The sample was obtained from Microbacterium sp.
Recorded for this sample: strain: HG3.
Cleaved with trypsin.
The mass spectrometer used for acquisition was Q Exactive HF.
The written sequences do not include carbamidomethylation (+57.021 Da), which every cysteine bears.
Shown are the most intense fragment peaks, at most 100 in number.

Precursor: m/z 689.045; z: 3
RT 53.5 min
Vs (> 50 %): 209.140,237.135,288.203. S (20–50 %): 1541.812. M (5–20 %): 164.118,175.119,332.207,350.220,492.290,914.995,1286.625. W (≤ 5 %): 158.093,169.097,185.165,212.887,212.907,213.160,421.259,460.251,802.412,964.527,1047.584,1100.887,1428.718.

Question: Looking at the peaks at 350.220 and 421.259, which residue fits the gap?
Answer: The residue mass of alanine (A) is 71.037, which matches the gap of 71.039.

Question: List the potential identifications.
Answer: HVLAAPEGSRPTYILGDLR
Confidence in the match: very high

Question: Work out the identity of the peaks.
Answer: y1-NH3 158.093; int(AP) 169.097; y1 175.119; int(VL-CO) 185.165; a2 209.140; int(VL) 213.160; b2 237.135; y2 288.203; b3-H2O 332.207; b3 350.220; b4 421.259; y4 460.251; b5 492.290; y17(2+) 914.995; y18(2+) 964.527; y9 1047.584